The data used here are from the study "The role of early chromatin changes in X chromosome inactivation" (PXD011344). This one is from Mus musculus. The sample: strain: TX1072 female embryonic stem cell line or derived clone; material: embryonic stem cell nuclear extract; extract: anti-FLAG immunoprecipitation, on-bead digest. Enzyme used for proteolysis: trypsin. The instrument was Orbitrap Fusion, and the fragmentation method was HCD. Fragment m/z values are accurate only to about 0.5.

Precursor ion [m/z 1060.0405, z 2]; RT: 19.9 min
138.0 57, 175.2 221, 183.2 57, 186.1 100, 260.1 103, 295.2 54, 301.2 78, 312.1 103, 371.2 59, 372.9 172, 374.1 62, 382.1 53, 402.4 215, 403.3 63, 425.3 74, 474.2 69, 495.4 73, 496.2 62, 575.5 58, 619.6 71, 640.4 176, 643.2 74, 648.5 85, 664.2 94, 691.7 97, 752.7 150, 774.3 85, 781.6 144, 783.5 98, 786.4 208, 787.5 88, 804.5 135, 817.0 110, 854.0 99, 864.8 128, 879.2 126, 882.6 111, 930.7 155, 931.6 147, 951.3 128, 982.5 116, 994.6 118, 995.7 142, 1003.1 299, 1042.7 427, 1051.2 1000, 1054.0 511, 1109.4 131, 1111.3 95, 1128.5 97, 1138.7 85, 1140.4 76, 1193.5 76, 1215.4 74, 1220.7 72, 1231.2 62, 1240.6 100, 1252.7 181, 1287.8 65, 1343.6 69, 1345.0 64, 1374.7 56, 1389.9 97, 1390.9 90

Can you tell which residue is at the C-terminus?
Arginine, symbol R.

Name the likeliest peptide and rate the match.
MQILEDHNKQLESQLHR
P(correct): 99%
Also possible: none in contention

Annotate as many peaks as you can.
175.2 y1, 260.1 b2, 295.2 y2-17, 312.1 y2, 425.3 y3, 640.4 y5, 882.6 y7, 930.7 y15^2+, 994.6 y16^2+, 1051.2 prec-18^2+, 1138.7 y9, 1220.7 b10-17, 1252.7 y10